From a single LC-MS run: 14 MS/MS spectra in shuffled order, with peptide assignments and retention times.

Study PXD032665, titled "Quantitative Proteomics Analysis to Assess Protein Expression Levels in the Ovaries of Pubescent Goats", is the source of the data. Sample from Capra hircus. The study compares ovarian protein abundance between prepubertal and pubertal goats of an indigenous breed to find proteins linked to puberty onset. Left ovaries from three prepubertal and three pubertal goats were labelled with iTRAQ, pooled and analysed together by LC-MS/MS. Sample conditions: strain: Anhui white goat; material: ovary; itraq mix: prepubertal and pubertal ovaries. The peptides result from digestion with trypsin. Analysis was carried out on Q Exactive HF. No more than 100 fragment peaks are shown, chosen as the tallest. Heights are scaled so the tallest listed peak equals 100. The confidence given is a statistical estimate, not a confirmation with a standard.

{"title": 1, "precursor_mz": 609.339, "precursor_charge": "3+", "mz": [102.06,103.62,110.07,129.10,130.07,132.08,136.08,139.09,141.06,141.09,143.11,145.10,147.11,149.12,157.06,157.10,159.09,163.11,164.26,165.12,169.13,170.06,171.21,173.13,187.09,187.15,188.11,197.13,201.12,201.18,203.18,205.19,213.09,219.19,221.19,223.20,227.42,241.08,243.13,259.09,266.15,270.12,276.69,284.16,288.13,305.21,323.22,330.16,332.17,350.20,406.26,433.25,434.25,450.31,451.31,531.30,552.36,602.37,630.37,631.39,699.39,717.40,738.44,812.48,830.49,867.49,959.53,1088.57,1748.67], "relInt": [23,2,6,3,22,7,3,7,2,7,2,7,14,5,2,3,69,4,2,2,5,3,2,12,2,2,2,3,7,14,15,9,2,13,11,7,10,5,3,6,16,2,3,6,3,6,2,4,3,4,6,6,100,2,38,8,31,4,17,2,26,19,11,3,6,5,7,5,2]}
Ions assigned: 102.06 Imm-E, 159.09 Imm-W, 169.13 internal-PV-CO, 173.13 internal-SL-CO, 197.13 internal-PV, 201.12 internal-SL, 243.13 internal-LE, 270.12 internal-WT-H2O, 276.69 y2 2+, 288.13 internal-WT, 305.21 tag ion, 330.16 internal-SLE, 406.26 a1, 434.25 b1, 451.31 y1, 531.30 b2, 552.36 y2, 602.37 a3, 630.37 b3, 699.39 b4-H2O, 717.40 b4, 738.44 y3, 812.48 b5-H2O, 830.49 b5, 867.49 y4, 959.53 b6, 1088.57 b7
Rank 1: [iTRAQ8plex]-EPVSLEEWTK[iTRAQ8plex]
Conf.: near certain, 99%
Other contenders: none
Eluted at 43.9 min

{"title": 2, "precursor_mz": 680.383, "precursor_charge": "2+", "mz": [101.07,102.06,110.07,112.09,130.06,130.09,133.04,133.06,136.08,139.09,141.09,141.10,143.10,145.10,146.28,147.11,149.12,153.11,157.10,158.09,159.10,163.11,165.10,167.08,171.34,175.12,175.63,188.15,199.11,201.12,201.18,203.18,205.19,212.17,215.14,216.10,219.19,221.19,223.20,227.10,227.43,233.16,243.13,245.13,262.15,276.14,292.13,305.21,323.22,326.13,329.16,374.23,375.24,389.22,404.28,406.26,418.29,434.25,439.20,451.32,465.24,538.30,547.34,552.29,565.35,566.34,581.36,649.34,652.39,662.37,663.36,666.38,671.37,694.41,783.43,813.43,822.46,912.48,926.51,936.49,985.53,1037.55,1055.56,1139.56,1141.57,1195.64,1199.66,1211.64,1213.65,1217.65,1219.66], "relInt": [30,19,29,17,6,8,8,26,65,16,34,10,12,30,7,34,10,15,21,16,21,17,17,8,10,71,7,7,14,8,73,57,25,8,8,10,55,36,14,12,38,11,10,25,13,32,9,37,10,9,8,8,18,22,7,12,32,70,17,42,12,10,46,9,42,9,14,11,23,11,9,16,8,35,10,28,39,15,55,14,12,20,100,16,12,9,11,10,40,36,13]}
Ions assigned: 101.07 Imm-Q, 102.06 Imm-E, 112.09 Imm-R-NH3, 136.08 Imm-Y, 158.09 y1-NH3, 175.12 y1, 245.13 y2-NH3, 262.15 y2, 375.24 y3, 389.22 internal-LFQ, 406.26 a1, 434.25 b1, 439.20 internal-FQY, 538.30 y4, 547.34 b2, 552.29 internal-LFQY, 649.34 y5-NH3, 671.37 parent-H2O 2+, 694.41 b3, 813.43 y6, 822.46 b4, 926.51 y7, 985.53 b5
Rank 1: [iTRAQ8plex]-ELFQYISR
Conf.: near certain, 99%
Other contenders: none
Eluted at 47.9 min

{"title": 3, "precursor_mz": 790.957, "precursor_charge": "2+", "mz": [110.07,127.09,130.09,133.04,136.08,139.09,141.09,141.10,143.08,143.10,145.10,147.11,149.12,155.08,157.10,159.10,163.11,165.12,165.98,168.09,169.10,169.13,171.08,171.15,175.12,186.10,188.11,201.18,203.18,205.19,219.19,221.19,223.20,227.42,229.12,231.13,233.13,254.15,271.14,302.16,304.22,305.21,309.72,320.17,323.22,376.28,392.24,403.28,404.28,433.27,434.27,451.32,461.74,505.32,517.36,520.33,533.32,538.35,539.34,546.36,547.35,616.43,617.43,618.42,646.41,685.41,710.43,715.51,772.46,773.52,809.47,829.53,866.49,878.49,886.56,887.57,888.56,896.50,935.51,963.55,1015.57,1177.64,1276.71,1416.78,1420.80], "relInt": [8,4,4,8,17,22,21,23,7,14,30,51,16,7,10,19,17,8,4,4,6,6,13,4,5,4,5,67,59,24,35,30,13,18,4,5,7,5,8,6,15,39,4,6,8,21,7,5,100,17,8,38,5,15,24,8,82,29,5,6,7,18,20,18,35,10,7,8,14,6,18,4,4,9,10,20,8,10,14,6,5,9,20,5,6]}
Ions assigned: 136.08 Imm-Y, 305.21 tag ion, 376.28 a1, 404.28 b1, 451.32 y1, 505.32 a2, 520.33 y2-H2O, 533.32 b2, 538.35 y2, 618.42 a3, 646.41 b3, 685.41 y3, 772.46 y4, 809.47 b4, 878.49 b5-H2O, 896.50 b5, 935.51 y5, 1177.64 y7
Rank 1: [iTRAQ8plex]-VEIYSFSK[iTRAQ8plex]
Conf.: near certain, 99%
Other contenders: none
Eluted at 42.5 min

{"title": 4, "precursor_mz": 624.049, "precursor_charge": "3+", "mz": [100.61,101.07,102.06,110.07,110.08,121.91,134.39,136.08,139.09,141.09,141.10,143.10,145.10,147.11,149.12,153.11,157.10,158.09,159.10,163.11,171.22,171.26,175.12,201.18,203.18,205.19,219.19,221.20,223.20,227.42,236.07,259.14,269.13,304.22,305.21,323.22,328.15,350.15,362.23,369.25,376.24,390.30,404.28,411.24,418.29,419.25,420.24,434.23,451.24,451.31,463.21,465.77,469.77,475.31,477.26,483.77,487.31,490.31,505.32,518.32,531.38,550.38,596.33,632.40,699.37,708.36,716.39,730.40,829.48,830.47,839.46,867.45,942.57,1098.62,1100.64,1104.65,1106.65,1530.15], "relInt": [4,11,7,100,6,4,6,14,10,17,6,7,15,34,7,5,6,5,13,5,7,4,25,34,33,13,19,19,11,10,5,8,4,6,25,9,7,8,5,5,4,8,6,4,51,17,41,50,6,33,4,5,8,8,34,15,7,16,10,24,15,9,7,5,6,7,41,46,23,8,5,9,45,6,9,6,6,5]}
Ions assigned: 101.07 Imm-Q, 110.07 Imm-H, 305.21 tag ion, 419.25 b1, 434.23 b5 2+, 451.31 y1, 483.77 b6 2+, 518.32 b2, 550.38 y2, 730.40 b4, 839.46 a5, 867.45 b5
Rank 1: [iTRAQ8plex]-NVPDHVLQLVK[iTRAQ8plex]
Conf.: near certain, 98%
Other contenders: none
Eluted at 43.0 min

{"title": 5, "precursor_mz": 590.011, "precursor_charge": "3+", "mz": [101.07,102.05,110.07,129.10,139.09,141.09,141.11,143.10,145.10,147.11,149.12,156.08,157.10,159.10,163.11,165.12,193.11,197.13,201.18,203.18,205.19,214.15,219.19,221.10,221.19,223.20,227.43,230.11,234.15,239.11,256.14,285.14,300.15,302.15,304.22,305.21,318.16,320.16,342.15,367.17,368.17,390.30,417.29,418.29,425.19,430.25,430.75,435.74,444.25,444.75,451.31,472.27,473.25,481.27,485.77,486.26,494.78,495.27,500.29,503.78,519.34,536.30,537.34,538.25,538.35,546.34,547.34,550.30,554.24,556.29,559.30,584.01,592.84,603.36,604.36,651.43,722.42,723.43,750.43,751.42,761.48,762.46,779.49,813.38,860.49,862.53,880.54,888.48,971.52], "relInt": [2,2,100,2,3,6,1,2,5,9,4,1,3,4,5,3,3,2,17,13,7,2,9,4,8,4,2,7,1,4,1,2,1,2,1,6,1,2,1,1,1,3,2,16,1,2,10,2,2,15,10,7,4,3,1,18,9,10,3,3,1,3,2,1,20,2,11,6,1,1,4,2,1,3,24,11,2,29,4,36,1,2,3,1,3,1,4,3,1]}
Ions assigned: 101.07 Imm-Q, 102.05 Imm-E, 110.07 Imm-H, 221.10 internal-HT-H2O, 230.11 internal-TQ, 239.11 internal-HT, 285.14 internal-FH, 305.21 tag ion, 342.15 internal-GFH, 367.17 internal-HTQ, 390.30 a1, 418.29 b1, 435.74 b5-H2O 2+, 444.75 b5 2+, 451.31 y1, 486.26 b6-H2O 2+, 495.27 b6 2+, 500.29 y6-H2O 2+, 519.34 a2, 538.35 y2, 547.34 b2, 550.30 b7-H2O 2+, 559.30 b7 2+, 584.01 parent-H2O 3+, 604.36 b3, 651.43 y3, 723.43 a4, 751.42 b4, 761.48 y4-H2O, 762.46 y4-NH3, 779.49 y4, 860.49 a5, 862.53 y5-H2O, 880.54 y5, 888.48 b5, 971.52 b6-H2O
Rank 1: [iTRAQ8plex]-LEGFHTQISK[iTRAQ8plex]
Conf.: near certain, 99%
Other contenders: none
Eluted at 36.7 min

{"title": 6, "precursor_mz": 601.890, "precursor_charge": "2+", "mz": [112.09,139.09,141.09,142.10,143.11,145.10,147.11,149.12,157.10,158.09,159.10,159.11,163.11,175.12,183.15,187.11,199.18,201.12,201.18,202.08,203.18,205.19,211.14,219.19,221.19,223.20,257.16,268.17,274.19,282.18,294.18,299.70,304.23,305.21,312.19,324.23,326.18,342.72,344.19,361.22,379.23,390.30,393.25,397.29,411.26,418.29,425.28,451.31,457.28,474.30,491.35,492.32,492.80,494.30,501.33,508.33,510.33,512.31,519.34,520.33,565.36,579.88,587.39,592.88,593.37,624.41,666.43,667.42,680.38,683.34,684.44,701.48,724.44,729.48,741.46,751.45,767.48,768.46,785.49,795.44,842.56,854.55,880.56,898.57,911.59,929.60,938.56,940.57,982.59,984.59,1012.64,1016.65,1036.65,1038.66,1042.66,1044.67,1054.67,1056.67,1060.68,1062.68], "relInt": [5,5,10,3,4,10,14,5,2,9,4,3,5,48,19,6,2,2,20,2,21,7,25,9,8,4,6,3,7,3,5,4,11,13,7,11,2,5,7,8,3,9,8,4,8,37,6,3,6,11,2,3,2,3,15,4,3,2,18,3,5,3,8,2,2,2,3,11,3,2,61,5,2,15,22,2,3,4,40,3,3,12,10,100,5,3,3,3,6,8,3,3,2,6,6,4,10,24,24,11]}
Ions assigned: 112.09 Imm-R-NH3, 158.09 y1-NH3, 175.12 y1, 257.16 y2-NH3, 274.19 y2, 294.18 internal-TPL-H2O, 312.19 internal-TPL, 324.23 internal-PLL, 342.72 y6 2+, 344.19 y3-NH3, 361.22 y3, 390.30 a1, 393.25 y7 2+, 411.26 internal-PLLS, 418.29 b1, 425.28 internal-TPLL, 457.28 y4-NH3, 474.30 y4, 491.35 a2, 501.33 b2-H2O, 510.33 internal-PLLSV, 519.34 b2, 587.39 y5, 592.88 parent-H2O 2+, 666.43 y6-H2O, 667.42 y6-NH3, 684.44 y6, 701.48 a4, 729.48 b4, 767.48 y7-H2O, 768.46 y7-NH3, 785.49 y7, 842.56 b5, 911.59 b6-H2O, 929.60 b6
Rank 1: [iTRAQ8plex]-LTPLLSVR
Conf.: near certain, 99%
Other contenders: none
Eluted at 48.4 min

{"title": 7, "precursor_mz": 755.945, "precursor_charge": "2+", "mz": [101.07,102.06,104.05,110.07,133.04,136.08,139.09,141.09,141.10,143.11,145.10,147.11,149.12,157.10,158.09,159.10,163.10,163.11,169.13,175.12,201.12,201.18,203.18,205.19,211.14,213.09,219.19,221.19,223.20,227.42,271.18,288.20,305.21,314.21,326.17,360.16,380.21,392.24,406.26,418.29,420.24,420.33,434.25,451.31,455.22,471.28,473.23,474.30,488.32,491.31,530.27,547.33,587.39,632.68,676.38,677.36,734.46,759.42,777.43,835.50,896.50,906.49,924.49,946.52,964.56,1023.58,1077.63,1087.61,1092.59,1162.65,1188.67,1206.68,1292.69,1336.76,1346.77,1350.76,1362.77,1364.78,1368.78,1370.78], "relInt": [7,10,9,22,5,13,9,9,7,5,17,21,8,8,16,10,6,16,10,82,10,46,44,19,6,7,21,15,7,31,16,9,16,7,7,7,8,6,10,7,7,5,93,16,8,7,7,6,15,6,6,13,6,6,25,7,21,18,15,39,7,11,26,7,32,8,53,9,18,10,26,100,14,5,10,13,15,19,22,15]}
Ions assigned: 102.06 Imm-E, 158.09 y1-NH3, 175.12 y1, 201.12 internal-SL, 271.18 y2-NH3, 288.20 y2, 305.21 tag ion, 314.21 internal-SLL, 406.26 a1, 434.25 b1, 488.32 y4, 547.33 b2, 587.39 y5, 676.38 b3, 734.46 y6, 759.42 b4-H2O, 777.43 b4, 835.50 y7, 896.50 a5, 906.49 b5-H2O, 924.49 b5, 946.52 y8-H2O, 964.56 y8, 1023.58 b6, 1077.63 y9, 1092.59 b7-H2O, 1336.76 b9
Rank 1: [iTRAQ8plex]-EIETFVSLLR
Conf.: very likely, 90%
Other contenders: none
Eluted at 58.3 min

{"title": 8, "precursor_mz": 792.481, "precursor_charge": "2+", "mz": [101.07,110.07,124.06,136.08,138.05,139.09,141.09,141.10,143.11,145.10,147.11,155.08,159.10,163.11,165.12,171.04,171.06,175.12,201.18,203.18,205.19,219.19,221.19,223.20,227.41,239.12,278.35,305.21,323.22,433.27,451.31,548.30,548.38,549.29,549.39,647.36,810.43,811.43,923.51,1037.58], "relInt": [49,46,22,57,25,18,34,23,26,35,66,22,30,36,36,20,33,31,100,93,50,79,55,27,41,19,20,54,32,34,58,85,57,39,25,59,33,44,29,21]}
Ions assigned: 101.07 Imm-Q, 136.08 Imm-Y, 305.21 tag ion, 433.27 b1, 451.31 y1, 548.30 b2, 548.38 y2, 647.36 b3, 810.43 b4, 923.51 b5
Rank 1: [iTRAQ8plex]-QDVYLLPK[iTRAQ8plex]
Conf.: near certain, 99%
Other contenders: none
Eluted at 41.6 min

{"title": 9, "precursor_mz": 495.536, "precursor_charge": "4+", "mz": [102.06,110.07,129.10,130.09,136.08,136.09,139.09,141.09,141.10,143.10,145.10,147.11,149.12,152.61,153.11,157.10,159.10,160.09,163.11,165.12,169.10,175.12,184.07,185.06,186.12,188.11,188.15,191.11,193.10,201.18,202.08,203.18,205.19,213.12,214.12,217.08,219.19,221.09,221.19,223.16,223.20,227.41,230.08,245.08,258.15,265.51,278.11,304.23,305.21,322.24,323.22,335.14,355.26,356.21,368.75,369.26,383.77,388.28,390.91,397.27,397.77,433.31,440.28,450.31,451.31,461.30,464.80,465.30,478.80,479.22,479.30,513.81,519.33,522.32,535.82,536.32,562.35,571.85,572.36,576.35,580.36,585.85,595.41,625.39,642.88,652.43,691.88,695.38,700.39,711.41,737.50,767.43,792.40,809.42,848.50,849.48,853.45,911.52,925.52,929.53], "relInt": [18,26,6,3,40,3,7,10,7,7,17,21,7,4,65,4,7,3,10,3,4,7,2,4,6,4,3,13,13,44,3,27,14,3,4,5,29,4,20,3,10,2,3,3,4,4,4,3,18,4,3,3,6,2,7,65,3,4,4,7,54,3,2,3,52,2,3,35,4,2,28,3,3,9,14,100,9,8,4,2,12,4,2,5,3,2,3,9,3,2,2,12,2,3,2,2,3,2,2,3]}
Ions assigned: 102.06 Imm-E, 136.08 Imm-Y, 305.21 tag ion, 369.26 b1 2+, 397.77 b2 2+, 451.31 y1, 479.30 b3 2+, 536.32 b4 2+, 562.35 y2-H2O, 580.36 y2, 585.85 b5 2+, 642.88 b6 2+, 691.88 b7-NH3 2+, 695.38 y3, 700.39 b7 2+, 737.50 b1, 792.40 y4-NH3, 809.42 y4
Rank 1: [iTRAQ8plex]-K[iTRAQ8plex]GYNVNDEK[iTRAQ8plex]
Conf.: near certain, 99%
Other contenders: none
Eluted at 24.1 min

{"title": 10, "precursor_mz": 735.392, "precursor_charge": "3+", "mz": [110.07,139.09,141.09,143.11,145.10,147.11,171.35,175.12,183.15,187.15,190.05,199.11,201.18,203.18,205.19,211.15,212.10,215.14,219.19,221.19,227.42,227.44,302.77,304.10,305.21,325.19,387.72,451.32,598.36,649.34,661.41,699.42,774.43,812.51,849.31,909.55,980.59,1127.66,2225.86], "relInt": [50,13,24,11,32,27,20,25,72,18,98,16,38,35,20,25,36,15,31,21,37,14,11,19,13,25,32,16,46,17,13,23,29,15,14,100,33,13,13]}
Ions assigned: 175.12 y1, 190.05 b1, 304.10 b2, 305.21 tag ion, 325.19 internal-PNI, 598.36 y5, 699.42 y6, 774.43 internal-PEK[iTRAQ8plex]D, 812.51 y7, 909.55 y8, 980.59 y9, 1127.66 y10
Rank 1: [Acetyl]-M[Oxidation]NPEK[iTRAQ8plex]DFAPLTPNIVR
Conf.: near certain, 99%
Other contenders: none
Eluted at 48.1 min

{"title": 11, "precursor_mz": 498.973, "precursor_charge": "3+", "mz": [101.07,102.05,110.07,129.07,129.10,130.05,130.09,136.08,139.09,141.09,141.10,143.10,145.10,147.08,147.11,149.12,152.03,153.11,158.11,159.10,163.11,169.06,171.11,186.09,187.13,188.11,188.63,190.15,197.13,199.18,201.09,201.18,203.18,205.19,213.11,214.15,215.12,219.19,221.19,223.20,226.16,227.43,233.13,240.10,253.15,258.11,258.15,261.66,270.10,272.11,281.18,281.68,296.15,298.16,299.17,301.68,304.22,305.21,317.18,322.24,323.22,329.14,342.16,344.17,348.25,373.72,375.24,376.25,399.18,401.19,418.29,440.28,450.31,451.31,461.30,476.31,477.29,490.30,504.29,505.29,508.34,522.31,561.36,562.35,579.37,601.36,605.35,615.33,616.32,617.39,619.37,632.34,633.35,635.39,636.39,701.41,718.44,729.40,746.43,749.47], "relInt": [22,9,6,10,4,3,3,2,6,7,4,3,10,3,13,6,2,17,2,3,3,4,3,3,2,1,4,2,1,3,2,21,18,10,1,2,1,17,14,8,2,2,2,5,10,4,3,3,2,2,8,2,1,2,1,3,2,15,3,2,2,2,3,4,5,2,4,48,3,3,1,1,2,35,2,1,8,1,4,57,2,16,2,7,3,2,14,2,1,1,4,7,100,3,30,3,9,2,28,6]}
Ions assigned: 101.07 Imm-Q, 102.05 Imm-E, 171.11 internal-LG, 186.09 internal-GQ, 226.16 y1 2+, 281.68 y2-NH3 2+, 305.21 tag ion, 348.25 a1, 375.24 y4 2+, 376.25 b1, 451.31 y1, 477.29 a2, 505.29 b2, 561.36 y2-H2O, 562.35 y2-NH3, 579.37 y2, 605.35 a3, 615.33 b3-H2O, 616.32 b3-NH3, 619.37 y3-NH3, 633.35 b3, 636.39 y3, 718.44 a4, 729.40 b4-NH3, 746.43 b4, 749.47 y4
Rank 1: [iTRAQ8plex]-AEQLLGQK[iTRAQ8plex]
Conf.: near certain, 99%
Other contenders: none
Eluted at 36.7 min

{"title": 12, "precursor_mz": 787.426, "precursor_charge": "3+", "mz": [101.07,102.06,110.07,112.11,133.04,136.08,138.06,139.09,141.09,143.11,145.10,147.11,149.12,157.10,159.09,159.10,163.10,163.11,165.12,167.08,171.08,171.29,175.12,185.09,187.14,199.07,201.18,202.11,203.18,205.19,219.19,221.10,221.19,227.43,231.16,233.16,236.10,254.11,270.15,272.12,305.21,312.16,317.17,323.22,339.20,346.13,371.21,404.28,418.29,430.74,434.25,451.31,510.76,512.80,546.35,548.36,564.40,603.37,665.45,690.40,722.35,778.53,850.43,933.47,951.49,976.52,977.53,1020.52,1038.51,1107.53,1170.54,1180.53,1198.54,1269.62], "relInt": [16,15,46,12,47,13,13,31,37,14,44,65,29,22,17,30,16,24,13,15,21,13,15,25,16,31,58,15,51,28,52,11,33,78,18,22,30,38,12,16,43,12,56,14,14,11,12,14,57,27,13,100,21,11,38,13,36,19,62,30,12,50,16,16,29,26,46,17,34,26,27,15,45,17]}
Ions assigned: 101.07 Imm-Q, 133.04 Imm-C(cam), 254.11 internal-PSS-H2O, 272.12 internal-PSS, 418.29 b1, 451.31 y1, 546.35 b2, 564.40 y2, 603.37 b3, 665.45 y3, 690.40 b4, 778.53 y4, 850.43 b5, 933.47 b6-H2O, 951.49 b6, 1038.51 b7, 1170.54 a8, 1180.53 b8-H2O, 1198.54 b8
Rank 1: [iTRAQ8plex]-LQGSC[Carbamidomethyl]TSC[Carbamidomethyl]PSSIITLK[iTRAQ8plex]
Conf.: near certain, 99%
Other contenders: none
Eluted at 44.6 min

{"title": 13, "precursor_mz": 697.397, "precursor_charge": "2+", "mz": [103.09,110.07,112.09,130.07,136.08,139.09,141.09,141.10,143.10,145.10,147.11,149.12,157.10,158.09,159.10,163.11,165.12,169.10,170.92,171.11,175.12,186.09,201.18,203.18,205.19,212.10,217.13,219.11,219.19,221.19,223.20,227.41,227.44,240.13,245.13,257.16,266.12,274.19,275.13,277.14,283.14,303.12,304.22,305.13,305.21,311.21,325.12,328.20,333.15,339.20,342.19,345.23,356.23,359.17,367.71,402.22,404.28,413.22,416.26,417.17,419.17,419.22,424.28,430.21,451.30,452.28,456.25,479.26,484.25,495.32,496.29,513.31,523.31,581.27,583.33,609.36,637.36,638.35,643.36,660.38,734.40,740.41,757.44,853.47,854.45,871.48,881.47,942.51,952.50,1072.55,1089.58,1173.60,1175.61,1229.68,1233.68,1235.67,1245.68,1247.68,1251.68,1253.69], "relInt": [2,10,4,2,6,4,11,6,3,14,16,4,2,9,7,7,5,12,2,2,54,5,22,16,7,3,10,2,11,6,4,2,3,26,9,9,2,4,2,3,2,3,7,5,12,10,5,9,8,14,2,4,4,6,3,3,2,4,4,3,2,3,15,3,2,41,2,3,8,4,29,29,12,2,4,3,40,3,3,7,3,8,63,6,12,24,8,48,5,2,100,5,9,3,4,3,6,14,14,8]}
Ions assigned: 112.09 Imm-R-NH3, 141.10 internal-PA-CO, 158.09 y1-NH3, 169.10 internal-PA, 171.11 internal-AV, 175.12 y1, 186.09 internal-AN, 212.10 internal-NP, 217.13 internal-PF-CO, 240.13 internal-PAA, 245.13 internal-PF, 257.16 y5 2+, 274.19 y2, 283.14 internal-ANP, 305.21 tag ion, 328.20 y3-NH3, 339.20 internal-PAAV, 345.23 y3, 359.17 internal-NPF, 416.26 y4, 424.28 a1, 430.21 internal-ANPF, 452.28 b1, 484.25 internal-PFPAA, 495.32 a2, 496.29 y5-NH3, 513.31 y5, 523.31 b2, 583.33 internal-PFPAAV, 609.36 a3, 637.36 b3, 643.36 y6-NH3, 660.38 y6, 734.40 b4, 740.41 y7-NH3, 757.44 y7, 854.45 y8-NH3, 871.48 y8, 881.47 b5, 942.51 y9
Rank 1: [iTRAQ8plex]-FANPFPAAVR
Conf.: near certain, 99%
Other contenders: none
Eluted at 45.9 min

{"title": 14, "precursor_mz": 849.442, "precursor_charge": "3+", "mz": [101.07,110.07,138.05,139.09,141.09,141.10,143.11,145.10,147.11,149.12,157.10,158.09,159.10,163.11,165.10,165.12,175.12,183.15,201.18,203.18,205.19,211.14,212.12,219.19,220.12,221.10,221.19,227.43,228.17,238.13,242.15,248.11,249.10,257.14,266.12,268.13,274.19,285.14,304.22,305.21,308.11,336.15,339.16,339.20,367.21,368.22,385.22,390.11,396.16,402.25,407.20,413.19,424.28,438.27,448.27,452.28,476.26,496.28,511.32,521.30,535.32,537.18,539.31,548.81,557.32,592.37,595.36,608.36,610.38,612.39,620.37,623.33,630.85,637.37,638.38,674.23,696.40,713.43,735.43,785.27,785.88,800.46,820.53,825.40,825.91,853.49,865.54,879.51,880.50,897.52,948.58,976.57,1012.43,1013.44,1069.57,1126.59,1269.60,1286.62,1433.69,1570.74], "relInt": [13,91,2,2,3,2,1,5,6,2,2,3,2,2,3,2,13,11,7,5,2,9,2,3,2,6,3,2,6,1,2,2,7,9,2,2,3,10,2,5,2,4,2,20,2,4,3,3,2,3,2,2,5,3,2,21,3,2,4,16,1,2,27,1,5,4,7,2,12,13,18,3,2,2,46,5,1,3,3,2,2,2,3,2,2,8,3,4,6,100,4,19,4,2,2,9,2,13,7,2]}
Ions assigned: 101.07 Imm-Q, 110.07 Imm-H, 158.09 y1-NH3, 175.12 y1, 183.15 internal-PL-CO, 211.14 internal-PL, 238.13 internal-QH-CO, 242.15 internal-LQ, 257.14 internal-HF-CO, 266.12 internal-QH, 274.19 y2, 285.14 internal-HF, 308.11 internal-FC[Carbamidomethyl], 339.20 internal-PLQ, 385.22 y3-NH3, 390.11 internal-C[Carbamidomethyl]GGD, 402.25 y3, 413.19 internal-QHF, 424.28 a1, 438.27 internal-VPLQ, 452.28 b1, 476.26 internal-PLQH, 496.28 internal-PSTPI, 511.32 a2, 521.30 b2-H2O, 539.31 b2, 548.81 b7-NH3 2+, 557.32 b7 2+, 595.36 y5-NH3, 610.38 a3, 612.39 y5, 620.37 b3-H2O, 623.33 internal-PLQHF, 630.85 b8 2+, 638.38 b3, 696.40 y6-NH3, 713.43 y6, 735.43 b4, 785.88 y14 2+, 800.46 y7, 825.40 b12 2+, 825.91 b12 2+ 13C, 879.51 y8-H2O, 880.50 y8-NH3, 897.52 y8, 948.58 a6, 976.57 b6, 1069.57 y10, 1126.59 y11, 1269.60 y12-NH3, 1286.62 y12, 1433.69 y13, 1570.74 y14
Rank 1: [iTRAQ8plex]-FSVPLQHFC[Carbamidomethyl]GGDPSTPIQVR
Conf.: near certain, 99%
Other contenders: none
Eluted at 47.9 min